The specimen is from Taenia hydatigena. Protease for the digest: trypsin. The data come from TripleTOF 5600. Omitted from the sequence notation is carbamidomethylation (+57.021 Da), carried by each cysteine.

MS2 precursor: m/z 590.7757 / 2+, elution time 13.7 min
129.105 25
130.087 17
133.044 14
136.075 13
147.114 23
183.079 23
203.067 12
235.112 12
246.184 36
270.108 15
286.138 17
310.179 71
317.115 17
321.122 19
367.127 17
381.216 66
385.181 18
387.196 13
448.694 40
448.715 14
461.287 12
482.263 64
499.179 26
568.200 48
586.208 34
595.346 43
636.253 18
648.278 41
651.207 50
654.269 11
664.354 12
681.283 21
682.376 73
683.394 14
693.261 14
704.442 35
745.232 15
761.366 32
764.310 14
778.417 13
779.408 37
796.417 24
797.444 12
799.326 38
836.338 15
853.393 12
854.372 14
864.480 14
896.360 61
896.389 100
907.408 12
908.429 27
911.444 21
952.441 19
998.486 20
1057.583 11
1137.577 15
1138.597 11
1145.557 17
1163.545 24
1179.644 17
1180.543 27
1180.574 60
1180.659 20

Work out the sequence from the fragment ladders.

Precursor at m/z 590.7757 and 2+, hence neutral mass 1179.537 Da.

For the y series, read from the C-terminus and start from water plus a proton (19.018):
y1 147.114: +128.096 = K
y2 310.179: +163.065 = Y
y3 381.216: +71.037 = A
y4 482.263: +101.047 = T
y5 595.346: +113.083 = L/I
y6 682.376: +87.030 = S
y7 796.417: +114.041 = N
y8 911.444: +115.027 = D
y9 998.486: +87.042 = S
How far from the last y ion to MH+? 182.06 = a stretch that the mass alone does not identify

From the N-terminus, the b series, with one proton (1.007) as its origin:
b? 183.079: +182.072 = a stretch that the mass alone does not identify
b? 270.108: +87.029 = S
b? 499.179: +229.071 = a gap (could be D + N, in either order)
b? 586.208: +87.029 = S

Sequence with mass gaps: [182.072]SDNSLTAYK. I and L are not distinguished.

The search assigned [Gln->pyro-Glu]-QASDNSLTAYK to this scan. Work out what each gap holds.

- [Gln->pyro-Glu]-QA: calculated 182.069, observed 182.072
Peptide mass: 1179.541 Da (calculated).

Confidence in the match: firm, 99%
Peak assignments:
y(6)	682.38
y(2)	310.18
y(3)	381.22
y(4)	482.26
b(6)-H2O	568.20
y(5)	595.35
y(7)-NH3	779.41
b(6)	586.21
precursor	1180.54
b(5)	499.18
y(7)	796.42
y(1)	147.11
b(2)	183.08
b(7)-H2O	681.28
y(8)	911.44
y(9)	998.49
y(1)-NH3	130.09
b(4)-H2O	367.13
b(3)	270.11
immonium Y	136.08
y(7)-H2O	778.42
y(6)-H2O	664.35
internal SD	203.07